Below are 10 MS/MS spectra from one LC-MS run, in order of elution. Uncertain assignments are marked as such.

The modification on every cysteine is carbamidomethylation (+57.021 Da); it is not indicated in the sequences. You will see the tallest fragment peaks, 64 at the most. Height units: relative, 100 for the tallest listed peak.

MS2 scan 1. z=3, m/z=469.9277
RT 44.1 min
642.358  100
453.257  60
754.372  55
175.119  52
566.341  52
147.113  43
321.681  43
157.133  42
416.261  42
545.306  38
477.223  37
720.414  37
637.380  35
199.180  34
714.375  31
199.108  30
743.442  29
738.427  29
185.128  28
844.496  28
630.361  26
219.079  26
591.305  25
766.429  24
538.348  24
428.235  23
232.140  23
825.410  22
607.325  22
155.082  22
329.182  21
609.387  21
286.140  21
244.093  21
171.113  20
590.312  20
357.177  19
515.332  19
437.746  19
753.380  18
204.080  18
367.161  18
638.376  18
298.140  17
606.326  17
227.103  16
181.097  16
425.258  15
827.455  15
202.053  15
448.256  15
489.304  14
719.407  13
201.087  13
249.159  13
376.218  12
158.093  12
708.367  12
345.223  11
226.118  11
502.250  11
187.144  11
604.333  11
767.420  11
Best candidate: RAPGALAEPEAIGR
Est. probability: 99%
Other candidates: -
Bonds covered: 9 of 13 | Protein match: Peptidase required for the maturation and secretion of the antibiotic peptide MccB17 (pmbA, Q1LK79)
Fragment annotation: 158.093 y1-NH3, 175.119 y1, 226.118 internal APG, 232.140 y2, 298.140 internal AEP, 321.681 y6²⁺, 345.223 y3, 416.261 y4, 425.258 a5, 453.257 b5, 538.348 a6, 545.306 y5, 566.341 b6, 609.387 a7, 637.380 b7, 642.358 y6, 738.427 a8, 753.380 y7-H2O, 754.372 y7-NH3, 766.429 b8, 825.410 y8-NH3

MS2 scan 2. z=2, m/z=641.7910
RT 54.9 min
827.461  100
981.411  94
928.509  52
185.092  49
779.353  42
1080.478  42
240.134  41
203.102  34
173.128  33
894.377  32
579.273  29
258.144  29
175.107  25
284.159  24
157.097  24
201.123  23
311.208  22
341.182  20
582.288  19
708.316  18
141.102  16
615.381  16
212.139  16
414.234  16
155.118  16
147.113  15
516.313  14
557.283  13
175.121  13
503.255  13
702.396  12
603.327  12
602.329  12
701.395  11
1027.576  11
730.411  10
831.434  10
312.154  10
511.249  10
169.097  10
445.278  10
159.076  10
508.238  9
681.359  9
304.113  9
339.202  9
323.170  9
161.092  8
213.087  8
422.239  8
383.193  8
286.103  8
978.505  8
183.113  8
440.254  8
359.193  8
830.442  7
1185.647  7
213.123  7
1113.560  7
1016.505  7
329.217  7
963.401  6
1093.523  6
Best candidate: TTVSDAEAMAMR
Est. probability: 99%
Other candidates: -
Bonds covered: 8 of 11 | Protein match: Soluble lytic murein transglycosylase (Rmet_0176, Q1LS14)
Fragment annotation: 175.107 a2, 175.121 y1, 185.092 b2-H2O, 203.102 b2, 284.159 b3-H2O, 508.238 y4, 579.273 y5, 708.316 y6, 779.353 y7, 894.377 y8, 963.401 y9-H2O, 981.411 y9, 1080.478 y10
Further peaks fit a co-eluting peptide: TSDFEVVGEAAR, 2+, precursor 640.81. Ions: 304.113 b3, 503.255 y5, 602.329 y6, 701.395 y7

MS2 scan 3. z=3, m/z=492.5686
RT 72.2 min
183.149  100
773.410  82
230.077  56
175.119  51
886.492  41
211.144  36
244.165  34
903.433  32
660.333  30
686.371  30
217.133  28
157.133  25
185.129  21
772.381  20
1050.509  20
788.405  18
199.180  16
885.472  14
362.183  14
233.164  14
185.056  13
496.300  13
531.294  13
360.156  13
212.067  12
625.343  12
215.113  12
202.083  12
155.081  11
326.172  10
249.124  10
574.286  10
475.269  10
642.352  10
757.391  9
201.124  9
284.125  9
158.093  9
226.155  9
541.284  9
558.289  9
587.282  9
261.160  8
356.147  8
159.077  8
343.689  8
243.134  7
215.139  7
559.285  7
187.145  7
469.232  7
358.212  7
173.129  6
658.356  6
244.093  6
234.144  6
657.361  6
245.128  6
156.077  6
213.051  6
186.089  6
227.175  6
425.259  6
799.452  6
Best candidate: DNVPFDYEALHR
Est. probability: 99%
Other candidates: -
Bonds covered: 9 of 11 | Protein match: N-ethylmaleimide reductase, FMN-linked (nemA, Q1LFV6)
Fragment annotation: 158.093 y1-NH3, 175.119 y1, 202.083 a2, 212.067 b2-H2O, 213.051 b2-NH3, 230.077 b2, 360.156 internal PFD, 425.259 y3, 496.300 y4, 574.286 y9²⁺, 625.343 y5, 788.405 y6, 903.433 y7, 1050.509 y8

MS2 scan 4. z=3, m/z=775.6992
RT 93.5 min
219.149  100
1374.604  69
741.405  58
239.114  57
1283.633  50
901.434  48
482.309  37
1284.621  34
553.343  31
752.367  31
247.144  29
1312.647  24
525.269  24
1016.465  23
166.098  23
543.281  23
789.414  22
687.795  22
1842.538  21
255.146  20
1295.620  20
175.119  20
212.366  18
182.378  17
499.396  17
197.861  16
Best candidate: FVDADKLYPCTNCGMAPLPR
Est. probability: 90%
Other candidates: -
Bonds covered: 8 of 19 | Protein match: 5-methyltetrahydropteroyltriglutamate-homocysteine methyltransferase (metE, Q1LD42)
Fragment annotation: 175.119 y1, 219.149 a2, 247.144 b2, 255.146 y2-NH3, 482.309 y4, 525.269 b9²⁺, 553.343 y5, 741.405 y7, 789.414 b7, 901.434 y8

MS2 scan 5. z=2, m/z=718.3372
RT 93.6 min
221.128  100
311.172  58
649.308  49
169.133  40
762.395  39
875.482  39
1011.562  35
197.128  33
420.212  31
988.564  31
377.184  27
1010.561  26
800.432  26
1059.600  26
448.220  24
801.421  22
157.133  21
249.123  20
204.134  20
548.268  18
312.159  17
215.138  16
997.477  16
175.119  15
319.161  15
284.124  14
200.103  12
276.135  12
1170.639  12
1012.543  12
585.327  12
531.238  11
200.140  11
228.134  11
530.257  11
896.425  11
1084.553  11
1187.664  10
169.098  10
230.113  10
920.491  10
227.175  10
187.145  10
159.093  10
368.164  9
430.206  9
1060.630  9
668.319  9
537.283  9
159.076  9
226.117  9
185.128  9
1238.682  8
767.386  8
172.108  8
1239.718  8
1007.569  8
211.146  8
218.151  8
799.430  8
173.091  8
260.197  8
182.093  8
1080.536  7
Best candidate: FGYATEVMGASFR
Est. probability: 90%
Other candidates: -
Bonds covered: 7 of 12 | Protein match: Transaldolase (tal, Q1LLK8)
Fragment annotation: 175.119 y1, 368.164 b3, 537.283 y5, 668.319 y6, 767.386 y7, 896.425 y8, 997.477 y9

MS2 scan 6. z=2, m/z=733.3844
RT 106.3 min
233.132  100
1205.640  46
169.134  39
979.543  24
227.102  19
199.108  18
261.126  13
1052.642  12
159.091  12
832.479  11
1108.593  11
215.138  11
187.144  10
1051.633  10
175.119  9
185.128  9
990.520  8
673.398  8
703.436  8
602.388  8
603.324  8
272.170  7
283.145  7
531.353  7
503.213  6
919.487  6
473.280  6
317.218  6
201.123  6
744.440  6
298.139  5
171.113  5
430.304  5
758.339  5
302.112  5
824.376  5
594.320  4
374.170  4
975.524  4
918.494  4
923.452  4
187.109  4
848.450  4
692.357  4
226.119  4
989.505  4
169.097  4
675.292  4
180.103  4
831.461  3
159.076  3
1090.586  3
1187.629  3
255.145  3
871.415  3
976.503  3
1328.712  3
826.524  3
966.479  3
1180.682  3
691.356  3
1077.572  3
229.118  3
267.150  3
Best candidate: M(ox)LPEFETATLGLK
Est. probability: 99%
Other candidates: -
Bonds covered: 9 of 12 | Protein match: Trigger factor (tig, Q1LM61)
Fragment annotation: 171.113 internal LG, 187.144 internal TL-CO, 199.108 internal PE-CO, 215.138 internal TL, 227.102 internal PE, 233.132 a2, 261.126 b2, 317.218 y3, 374.170 internal PEF, 430.304 y4, 503.213 internal PEFE, 531.353 y5, 594.320 y11-H2O²⁺, 602.388 y6, 603.324 y11²⁺, 703.436 y7, 832.479 y8, 871.415 b8-CH4SO, 979.543 y9, 1090.586 y10-H2O, 1108.593 y10, 1187.629 y11-H2O, 1205.640 y11

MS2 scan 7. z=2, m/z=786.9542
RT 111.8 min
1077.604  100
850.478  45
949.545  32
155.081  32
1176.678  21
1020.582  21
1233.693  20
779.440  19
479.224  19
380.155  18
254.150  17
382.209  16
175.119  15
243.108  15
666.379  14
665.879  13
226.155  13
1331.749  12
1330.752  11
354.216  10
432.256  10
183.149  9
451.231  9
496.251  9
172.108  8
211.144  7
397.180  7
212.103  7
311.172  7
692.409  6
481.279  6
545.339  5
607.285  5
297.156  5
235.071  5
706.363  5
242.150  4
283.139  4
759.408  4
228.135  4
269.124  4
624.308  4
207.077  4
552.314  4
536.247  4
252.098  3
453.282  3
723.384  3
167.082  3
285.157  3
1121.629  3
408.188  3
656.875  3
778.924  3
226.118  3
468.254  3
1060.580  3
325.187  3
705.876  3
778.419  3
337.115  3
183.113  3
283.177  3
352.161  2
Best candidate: LQPILGQSVVLDYK
Est. probability: 60%
Other candidates: anything else (40%)
Fragment annotation: 242.150 b2, 496.251 y9-NH3²⁺, 552.314 y10-H2O²⁺, 666.379 y12²⁺, 1121.629 y10, 1331.749 y12

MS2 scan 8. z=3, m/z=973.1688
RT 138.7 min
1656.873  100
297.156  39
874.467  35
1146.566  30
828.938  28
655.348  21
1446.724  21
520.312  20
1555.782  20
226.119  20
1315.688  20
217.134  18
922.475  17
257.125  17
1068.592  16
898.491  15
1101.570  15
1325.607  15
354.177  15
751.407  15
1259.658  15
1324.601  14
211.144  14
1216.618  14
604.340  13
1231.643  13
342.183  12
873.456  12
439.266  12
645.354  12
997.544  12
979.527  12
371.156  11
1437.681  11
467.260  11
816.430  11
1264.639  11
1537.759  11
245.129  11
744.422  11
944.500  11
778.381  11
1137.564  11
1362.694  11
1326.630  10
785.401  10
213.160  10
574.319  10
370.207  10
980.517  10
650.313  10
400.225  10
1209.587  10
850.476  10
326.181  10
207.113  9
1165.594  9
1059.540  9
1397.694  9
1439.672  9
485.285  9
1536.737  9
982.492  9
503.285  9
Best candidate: EKAELDVLVAYMPAQLSDAEVAAEVQK
Est. probability: 99%
Other candidates: -
Bonds covered: 15 of 26 | Protein match: GatB/YqeY domain-containing protein (Rmet_2608, Q1LK41)
Fragment annotation: 297.156 internal PAQ, 503.285 y4, 574.319 y5, 645.354 y6, 744.422 y7, 785.401 b7, 873.456 y8, 898.491 b8, 944.500 y9, 979.527 b9-H2O, 980.517 b9-NH3, 997.544 b9, 1059.540 y10, 1068.592 b10, 1146.566 y11, 1165.594 y22-NH3²⁺, 1231.643 b11, 1259.658 y12, 1362.694 b12, 1537.759 y15-H2O, 1555.782 y15

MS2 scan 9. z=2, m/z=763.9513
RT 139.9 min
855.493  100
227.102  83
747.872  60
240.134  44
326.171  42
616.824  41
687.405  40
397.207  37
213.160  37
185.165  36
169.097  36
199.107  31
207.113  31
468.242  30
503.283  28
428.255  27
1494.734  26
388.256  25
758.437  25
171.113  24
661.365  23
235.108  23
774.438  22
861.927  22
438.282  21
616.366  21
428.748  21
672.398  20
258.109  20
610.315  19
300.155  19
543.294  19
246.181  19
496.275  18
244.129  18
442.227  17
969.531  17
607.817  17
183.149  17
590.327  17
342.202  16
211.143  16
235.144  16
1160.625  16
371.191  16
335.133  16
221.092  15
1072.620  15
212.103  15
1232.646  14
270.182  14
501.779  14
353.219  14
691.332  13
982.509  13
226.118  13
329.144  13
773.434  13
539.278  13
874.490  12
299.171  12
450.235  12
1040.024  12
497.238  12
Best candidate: VLELGQLIAGPFAAK
Est. probability: 90%
Other candidates: -
Bonds covered: 5 of 14 | Protein match: L-carnitine dehydratase/bile acid-inducible protein (Rmet_2125, Q1LLH2)
Fragment annotation: 185.165 a2, 213.160 b2, 342.202 b3, 590.327 y6, 661.365 y7, 1072.620 y11

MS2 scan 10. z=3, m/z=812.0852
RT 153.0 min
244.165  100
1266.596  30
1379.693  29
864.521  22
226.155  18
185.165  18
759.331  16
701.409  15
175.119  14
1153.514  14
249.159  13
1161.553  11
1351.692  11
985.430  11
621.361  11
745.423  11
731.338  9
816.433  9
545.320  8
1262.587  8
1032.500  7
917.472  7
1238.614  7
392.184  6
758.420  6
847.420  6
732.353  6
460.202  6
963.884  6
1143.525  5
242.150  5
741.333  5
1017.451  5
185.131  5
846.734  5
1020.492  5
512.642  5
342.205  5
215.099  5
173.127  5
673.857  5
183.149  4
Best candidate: KQFIDILQWTEDTDGVLAWR
Est. probability: 90%
Other candidates: -
Bonds covered: 9 of 19 | Protein match: SPFH domain-containing protein (Rmet_3459, Q1LHP5)
Fragment annotation: 175.119 y1, 545.320 y4, 701.409 y6, 745.423 b6, 816.433 y7, 917.472 y8, 1032.500 y9, 1143.525 y10-H2O, 1161.553 y10, 1262.587 y11

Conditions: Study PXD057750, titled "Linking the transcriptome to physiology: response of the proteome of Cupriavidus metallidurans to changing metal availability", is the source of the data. Biological source: Cupriavidus metallidurans CH34. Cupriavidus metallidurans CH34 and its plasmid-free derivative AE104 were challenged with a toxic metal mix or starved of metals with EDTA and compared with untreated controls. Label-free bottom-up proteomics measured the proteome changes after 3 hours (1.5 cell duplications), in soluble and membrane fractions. Recorded for this sample: medium: Tris-buffered mineral salt medium with sodium gluconate. enzyme=trypsin. MS instrument: Orbitrap Exploris 480 | fragmentation: HCD.